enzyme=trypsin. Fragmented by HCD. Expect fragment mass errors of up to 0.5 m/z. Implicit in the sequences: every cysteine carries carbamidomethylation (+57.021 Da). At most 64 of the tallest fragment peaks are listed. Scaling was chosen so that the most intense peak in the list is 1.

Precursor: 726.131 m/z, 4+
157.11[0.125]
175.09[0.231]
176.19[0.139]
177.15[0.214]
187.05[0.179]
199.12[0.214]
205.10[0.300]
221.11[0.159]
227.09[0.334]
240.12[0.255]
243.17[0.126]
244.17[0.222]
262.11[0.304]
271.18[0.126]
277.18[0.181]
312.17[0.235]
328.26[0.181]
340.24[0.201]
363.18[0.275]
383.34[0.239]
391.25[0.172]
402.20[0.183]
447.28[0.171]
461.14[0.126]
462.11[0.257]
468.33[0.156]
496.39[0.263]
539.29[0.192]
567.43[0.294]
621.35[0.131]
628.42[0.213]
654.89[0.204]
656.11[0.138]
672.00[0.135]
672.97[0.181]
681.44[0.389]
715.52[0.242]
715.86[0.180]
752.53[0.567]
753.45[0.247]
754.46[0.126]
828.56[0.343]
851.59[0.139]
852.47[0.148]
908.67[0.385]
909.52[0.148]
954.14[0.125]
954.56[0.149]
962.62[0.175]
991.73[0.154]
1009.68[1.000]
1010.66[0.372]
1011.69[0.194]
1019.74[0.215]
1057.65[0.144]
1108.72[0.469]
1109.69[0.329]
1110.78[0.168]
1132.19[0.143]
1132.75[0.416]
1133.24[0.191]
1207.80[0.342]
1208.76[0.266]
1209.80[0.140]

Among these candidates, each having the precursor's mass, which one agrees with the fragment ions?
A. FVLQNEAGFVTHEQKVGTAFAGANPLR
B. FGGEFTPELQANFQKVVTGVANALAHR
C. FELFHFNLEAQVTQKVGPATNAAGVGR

B

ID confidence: firm, 99%
Explained peaks:
y1	175.09
y2	312.17
y3	383.34
y4	496.39
y5	567.43
y6	681.44
y7	752.53
y8	851.59
y9	908.67
y10	1009.68
y11	1108.72
y12	1207.80
y18^2+	962.62
y21^2+	1132.19
b2	205.10
b3	262.11
b4	391.25
b3-18	244.17
b6-18	621.35
a2	177.15
y7 iso1	753.45
y9 iso1	909.52
y10 iso1	1010.66
y11 iso1	1109.69
y12 iso1	1208.76